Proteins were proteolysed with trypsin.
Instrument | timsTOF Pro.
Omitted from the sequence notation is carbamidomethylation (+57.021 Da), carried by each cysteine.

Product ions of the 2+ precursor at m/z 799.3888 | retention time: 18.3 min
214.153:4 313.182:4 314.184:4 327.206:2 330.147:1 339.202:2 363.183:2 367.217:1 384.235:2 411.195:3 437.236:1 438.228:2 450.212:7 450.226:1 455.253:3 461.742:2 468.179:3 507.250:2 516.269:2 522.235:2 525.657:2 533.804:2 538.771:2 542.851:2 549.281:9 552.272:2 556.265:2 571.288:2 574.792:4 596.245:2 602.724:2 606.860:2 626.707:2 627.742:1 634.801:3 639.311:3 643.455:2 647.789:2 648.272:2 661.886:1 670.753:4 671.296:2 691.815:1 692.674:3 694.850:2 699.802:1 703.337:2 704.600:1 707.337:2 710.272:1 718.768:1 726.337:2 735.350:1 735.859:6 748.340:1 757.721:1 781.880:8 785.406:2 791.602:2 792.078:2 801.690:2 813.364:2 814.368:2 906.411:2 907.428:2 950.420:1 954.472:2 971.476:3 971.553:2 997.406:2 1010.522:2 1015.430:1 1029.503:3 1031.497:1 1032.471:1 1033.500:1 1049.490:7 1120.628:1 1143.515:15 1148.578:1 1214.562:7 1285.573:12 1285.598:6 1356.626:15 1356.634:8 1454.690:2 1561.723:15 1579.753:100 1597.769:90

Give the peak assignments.
363.183,y3 +SEK
450.226,y4 +S
549.281,y5 +V
785.406,y7 +HV
971.476,y9 +GE
1143.515,y11 +DG
1214.562,y12 +A
1285.598,y13 +A
1356.634,y14 +A
735.350,y15 2+ +L
313.182,b3 +QLA
455.253,b5 +AA
813.364,b9
950.420,b10 +H
1049.490,b11 +V
1148.578,b12 +V
574.792,b12 2+
726.337,b15 2+ +SSE
634.801,y13-NH3 2+
438.228,b5-NH3
552.272,b6-H2O
1031.497,b11-H2O
1032.471,b11-NH3
214.153,a2
1597.769,parent

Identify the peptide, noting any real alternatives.
QLAAADGGEHVVSSEK - confident, 99%

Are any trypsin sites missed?
No missed sites.